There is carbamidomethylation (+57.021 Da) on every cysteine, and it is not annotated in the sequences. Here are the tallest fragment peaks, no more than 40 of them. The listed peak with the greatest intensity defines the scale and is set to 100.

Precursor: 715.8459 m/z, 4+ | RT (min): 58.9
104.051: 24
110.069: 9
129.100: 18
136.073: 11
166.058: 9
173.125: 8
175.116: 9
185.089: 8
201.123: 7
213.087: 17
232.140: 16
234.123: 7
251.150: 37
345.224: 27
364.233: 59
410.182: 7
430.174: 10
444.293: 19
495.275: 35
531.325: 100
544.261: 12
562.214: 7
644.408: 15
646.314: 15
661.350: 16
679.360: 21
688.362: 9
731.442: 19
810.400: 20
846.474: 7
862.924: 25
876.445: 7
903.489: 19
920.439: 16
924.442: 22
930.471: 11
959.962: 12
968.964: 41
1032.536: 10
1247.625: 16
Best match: IHLMPSMNPDGYEKSQEGDSISVIGR
ID confidence: 99%
Alternatives: none close
Calculated monoisotopic mass: 2859.3531 Da | Error: +0.5 ppm | Explained intensity: 86% | Protein match: Carboxypeptidase D (CPD, O75976) | Location: 600-625 | Organism: Homo sapiens
Annotated peaks: 104.05 [immonium M], 110.07 [immonium H], 201.12 [internal-SI], 213.09 [internal-PD], 232.14 [y2], 251.15 [b2], 345.22 [y3], 364.23 [b3], 430.17 [internal-PSMN], 444.29 [y4], 495.28 [b4], 531.33 [y5], 562.21 [internal-PDGYE], 644.41 [y6], 646.31 [y18^3+], 661.35 [b6-H2O], 679.36 [b6], 688.36 [y13^2+], 731.44 [y7], 810.40 [b7], 846.47 [y8], 862.92 [y16^2+], 903.49 [y9], 920.44 [y17^2+], 924.44 [b8], 959.96 [y18-H2O^2+], 968.96 [y18^2+], 1032.54 [y10], 1247.63 [y12]

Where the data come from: Taxon: Homo sapiens. Recorded for this sample: material: ejaculated spermatozoa. Peptides were generated by digestion with trypsin. The technique used to fragment the peptides was HCD.